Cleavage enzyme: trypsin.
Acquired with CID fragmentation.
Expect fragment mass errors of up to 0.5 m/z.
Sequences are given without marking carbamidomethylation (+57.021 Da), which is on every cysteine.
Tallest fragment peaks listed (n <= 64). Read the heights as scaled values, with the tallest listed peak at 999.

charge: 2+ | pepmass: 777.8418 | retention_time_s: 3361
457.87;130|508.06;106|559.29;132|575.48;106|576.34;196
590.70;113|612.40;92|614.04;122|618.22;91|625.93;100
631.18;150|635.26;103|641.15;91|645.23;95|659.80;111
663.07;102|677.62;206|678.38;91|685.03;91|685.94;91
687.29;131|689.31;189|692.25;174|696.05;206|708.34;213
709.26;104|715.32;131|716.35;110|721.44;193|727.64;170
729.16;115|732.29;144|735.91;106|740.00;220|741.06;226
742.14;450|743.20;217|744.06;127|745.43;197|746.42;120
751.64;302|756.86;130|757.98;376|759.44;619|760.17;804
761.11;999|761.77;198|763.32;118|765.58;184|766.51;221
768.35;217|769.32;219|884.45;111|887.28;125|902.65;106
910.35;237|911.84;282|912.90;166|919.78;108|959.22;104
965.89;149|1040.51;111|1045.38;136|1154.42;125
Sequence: ISAEDEM[Oxidation]AGMDLTR
Conf.: 90%
Next best: none
Elemental formula: C61H103N17O26S2
Theoretical neutral mass: 1553.6702 Da
Precursor mass error: -0.7 ppm
Matched intensity: 9%
Cleavages seen: 6 of 13
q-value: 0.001
Neutral mass: 1553.669 Da
Residues whose order the peaks leave open: S2-E4, D5-E6, M10-R14
Marked peaks:
635.26	y5
645.23	b6
692.25	y6
721.44	y13^2
763.32	y7
910.35	y8
1154.42	y10